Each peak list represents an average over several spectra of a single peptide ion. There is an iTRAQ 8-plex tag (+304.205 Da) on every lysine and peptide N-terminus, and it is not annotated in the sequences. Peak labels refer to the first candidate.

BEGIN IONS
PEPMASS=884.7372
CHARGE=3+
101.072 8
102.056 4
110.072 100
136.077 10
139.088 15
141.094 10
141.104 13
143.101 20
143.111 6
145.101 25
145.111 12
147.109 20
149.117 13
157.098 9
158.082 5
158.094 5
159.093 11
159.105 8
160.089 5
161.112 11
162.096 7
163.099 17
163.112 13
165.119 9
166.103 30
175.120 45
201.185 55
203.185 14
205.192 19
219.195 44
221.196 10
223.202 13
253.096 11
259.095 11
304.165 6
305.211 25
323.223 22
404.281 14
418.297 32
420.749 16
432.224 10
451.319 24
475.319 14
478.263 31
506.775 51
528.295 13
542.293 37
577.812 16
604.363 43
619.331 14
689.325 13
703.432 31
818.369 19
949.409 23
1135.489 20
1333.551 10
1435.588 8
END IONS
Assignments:
- y1 +R, 175.12
- y2 +E, 304.17
- y3 +Q, 432.22
- y5 +QE, 689.33
- y6 +E, 818.37
- y7 +M, 949.41
- y8 +W, 1135.49
- b1 +I, 418.30
- b2 +G, 475.32
- b3 +E, 604.36
- b4 +V, 703.43
- b5^2 +H, 420.75
- b6^2 +D, 478.26
- b7^2 +G, 506.78
- b8^2 +A, 542.29
- b9^2 +A, 577.81
- y1-NH3, 158.09
- y10-CH4SO, 1333.55
- b10-H2O^2, 619.33
- internal HD, 253.10
- immonium Q, 101.07
- immonium E, 102.06
- immonium H, 110.07
- immonium W, 159.09
- tag ion, 305.21
Top candidate: IGEVHDGAATM(ox)DWMEQEQER - 0.99
Modifications: oxidation on M11
Protein: Elongation factor G (fusA, P0A6M8)
Protein's organism: Escherichia coli

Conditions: The biological material was derived from Escherichia coli. Fragmentation method: HCD.